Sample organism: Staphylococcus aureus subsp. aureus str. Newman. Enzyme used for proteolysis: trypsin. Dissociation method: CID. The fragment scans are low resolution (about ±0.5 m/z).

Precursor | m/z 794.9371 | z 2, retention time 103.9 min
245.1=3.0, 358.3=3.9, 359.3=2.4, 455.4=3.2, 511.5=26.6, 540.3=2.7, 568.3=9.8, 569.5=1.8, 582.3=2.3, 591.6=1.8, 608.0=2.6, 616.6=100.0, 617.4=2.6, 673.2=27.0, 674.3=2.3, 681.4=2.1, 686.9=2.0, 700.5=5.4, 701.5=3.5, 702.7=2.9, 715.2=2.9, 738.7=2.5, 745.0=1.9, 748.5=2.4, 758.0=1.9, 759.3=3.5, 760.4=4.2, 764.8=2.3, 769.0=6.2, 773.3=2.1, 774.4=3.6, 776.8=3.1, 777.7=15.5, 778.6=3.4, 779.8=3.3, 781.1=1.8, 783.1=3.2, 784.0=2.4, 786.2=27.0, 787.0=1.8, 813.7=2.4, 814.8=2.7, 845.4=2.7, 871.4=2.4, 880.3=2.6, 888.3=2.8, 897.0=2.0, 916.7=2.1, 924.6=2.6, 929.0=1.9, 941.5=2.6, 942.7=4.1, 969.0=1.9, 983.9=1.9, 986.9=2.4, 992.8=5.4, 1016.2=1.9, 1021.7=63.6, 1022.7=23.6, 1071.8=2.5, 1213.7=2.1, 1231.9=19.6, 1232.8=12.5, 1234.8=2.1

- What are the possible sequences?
  DELPLPENVNIVTK(+8.01), 99%

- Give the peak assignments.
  {"582.3": "y5", "681.4": "y6", "924.6": "y8", "1021.7": "y9", "511.5": "y9++", "1231.9": "y11", "616.6": "y11++", "673.2": "y12++", "245.1": "b2", "358.3": "b3", "455.4": "b4", "568.3": "b5", "1234.8": "b11", "777.7": "y7-H2O", "540.3": "a5", "786.2": "precursor-H2O++", "569.5": "b5 M+1", "1022.7": "y9 M+1", "1232.8": "y11 M+1"}

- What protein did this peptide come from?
  Uncharacterized protein SAV0968 (SAV0968, Q99VC2), residues 210 to 223.

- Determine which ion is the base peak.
  The peak at m/z 616.6 is y11++: the last 11 residues (PLPENVNIVTK), charge 2+.

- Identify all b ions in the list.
  b2, b3, b4, b5 and b11.